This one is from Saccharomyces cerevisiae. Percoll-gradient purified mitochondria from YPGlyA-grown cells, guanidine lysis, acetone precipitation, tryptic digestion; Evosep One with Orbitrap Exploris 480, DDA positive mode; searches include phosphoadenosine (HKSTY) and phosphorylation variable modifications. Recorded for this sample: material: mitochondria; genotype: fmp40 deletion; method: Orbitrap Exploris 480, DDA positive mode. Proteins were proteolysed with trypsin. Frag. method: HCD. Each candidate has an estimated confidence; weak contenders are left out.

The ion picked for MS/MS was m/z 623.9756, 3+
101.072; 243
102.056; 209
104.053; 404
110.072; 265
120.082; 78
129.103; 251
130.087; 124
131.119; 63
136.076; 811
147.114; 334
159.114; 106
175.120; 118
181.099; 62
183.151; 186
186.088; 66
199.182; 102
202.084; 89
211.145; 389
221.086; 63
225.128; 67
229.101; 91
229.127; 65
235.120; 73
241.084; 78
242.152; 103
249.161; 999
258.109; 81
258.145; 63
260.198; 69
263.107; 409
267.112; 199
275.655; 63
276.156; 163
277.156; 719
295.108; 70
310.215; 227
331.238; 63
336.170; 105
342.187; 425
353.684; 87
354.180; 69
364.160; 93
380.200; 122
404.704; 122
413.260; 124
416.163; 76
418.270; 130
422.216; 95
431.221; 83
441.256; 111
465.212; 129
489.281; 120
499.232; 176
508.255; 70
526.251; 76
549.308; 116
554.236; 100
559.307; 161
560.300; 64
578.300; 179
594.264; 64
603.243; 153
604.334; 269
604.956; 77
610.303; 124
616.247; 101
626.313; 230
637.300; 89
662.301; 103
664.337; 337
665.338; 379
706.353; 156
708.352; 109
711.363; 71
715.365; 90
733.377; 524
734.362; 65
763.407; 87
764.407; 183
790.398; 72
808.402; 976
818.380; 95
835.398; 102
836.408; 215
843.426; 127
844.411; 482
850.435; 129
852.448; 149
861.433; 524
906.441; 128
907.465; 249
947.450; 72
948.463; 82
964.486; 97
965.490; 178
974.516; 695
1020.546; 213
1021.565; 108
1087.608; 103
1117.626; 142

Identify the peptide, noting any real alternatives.
TPHEIQEANSVDMSALK [almost certain]

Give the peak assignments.
immonium Q = 101.072, immonium E = 102.056, immonium M = 104.053, immonium H = 110.072, y1-H2O = 129.103, y1-NH3 = 130.087, y1 = 147.114, b2-H2O = 181.099, y2 = 260.198, y3 = 331.238, b3 = 336.170, b6++ = 353.684, y4 = 418.270, b4 = 465.212, y5 = 549.308, b5 = 578.300, y6 = 664.337, b6 = 706.353, y7 = 763.407, b7-NH3 = 818.380, b7 = 835.398, y15++ = 836.408, y8 = 850.435, b8 = 906.441, y9-NH3 = 947.450, y9 = 964.486

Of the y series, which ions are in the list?
y1, y2, y3, y4, y5, y6, y7, y8, y9 and y15.

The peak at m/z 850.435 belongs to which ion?
The ion y8 accounts for m/z 850.435: the last 8 residues (SVDMSALK), charge 1+.

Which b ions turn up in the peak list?
b3, b4, b5, b6, b7 and b8.